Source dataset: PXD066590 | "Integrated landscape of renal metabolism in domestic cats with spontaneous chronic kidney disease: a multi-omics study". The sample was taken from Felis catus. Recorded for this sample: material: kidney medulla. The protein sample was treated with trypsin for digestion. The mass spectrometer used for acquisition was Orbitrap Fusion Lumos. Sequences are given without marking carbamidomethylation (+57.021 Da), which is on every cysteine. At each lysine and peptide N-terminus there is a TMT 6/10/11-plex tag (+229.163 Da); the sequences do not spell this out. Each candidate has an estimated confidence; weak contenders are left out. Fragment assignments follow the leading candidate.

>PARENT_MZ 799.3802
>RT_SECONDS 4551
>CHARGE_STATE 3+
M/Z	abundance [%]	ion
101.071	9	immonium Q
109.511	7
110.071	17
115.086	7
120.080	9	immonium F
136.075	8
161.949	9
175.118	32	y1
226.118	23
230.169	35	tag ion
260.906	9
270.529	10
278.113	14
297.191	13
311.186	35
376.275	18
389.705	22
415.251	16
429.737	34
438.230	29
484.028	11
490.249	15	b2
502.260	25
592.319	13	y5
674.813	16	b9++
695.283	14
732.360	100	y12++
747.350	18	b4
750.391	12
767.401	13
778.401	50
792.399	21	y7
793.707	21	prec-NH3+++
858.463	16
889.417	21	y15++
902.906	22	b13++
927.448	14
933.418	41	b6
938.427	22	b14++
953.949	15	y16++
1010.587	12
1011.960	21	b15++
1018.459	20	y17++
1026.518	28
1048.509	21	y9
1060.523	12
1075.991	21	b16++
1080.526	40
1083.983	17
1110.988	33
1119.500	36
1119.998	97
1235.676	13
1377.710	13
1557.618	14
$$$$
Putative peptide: MEEQADQMRQQAEAFQAR (confidence 99%)
Elemental formula: C95[13C]4H159N30[15N]O34S2; Calculated monoisotopic mass: 2395.1212 Da; Precursor mass error: -1.0 ppm; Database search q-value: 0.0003; Neutral mass: 2395.119 Da; Order taken from the database: A5-D6, Q7-R9, A12-E13